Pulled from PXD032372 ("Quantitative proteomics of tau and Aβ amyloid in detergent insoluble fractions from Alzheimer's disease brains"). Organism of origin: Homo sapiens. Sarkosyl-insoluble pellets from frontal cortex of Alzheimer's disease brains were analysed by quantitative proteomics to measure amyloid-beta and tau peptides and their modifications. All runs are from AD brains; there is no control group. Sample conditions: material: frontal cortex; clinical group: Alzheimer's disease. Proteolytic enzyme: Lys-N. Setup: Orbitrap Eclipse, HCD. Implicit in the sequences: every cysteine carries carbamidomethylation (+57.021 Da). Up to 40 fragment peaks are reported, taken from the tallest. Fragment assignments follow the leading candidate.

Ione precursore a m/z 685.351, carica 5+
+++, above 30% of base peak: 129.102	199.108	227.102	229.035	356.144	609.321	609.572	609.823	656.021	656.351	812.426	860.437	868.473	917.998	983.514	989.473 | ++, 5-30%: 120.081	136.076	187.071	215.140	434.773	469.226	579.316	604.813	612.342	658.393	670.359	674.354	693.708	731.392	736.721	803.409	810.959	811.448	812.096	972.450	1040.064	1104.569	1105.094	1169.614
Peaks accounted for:
mz,ion
868.473,y14^2
989.473,b9
656.351,b6-H2O
227.102,int. EP
812.426,y20^3 iso1
917.998,y15^2
983.514,y16^2
860.437,b8
656.021,y16^3
356.144,int. EPE
199.108,int. EP-CO
810.959,y13^2
812.096,y20^3
1040.064,y17^2
120.081,imm F
803.409,b7
972.450,b9-NH3
612.342,y15^3
1104.569,y18^2
469.226,int. PEEL
736.721,y18^3
674.354,b6
693.708,y17^3
187.071,int. GE
434.773,y7^2
579.316,y14^3
658.393,y5
Proposed peptides:
1) KLNFNGEGEPEELMVDNWRPAQPLKNRQI (confidence 0.90)
Chemical formula: C150H236N44O46S
Bond coverage: 12 of 28
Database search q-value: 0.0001
Source protein: Carbonic anhydrase 2 (CA2, P00918)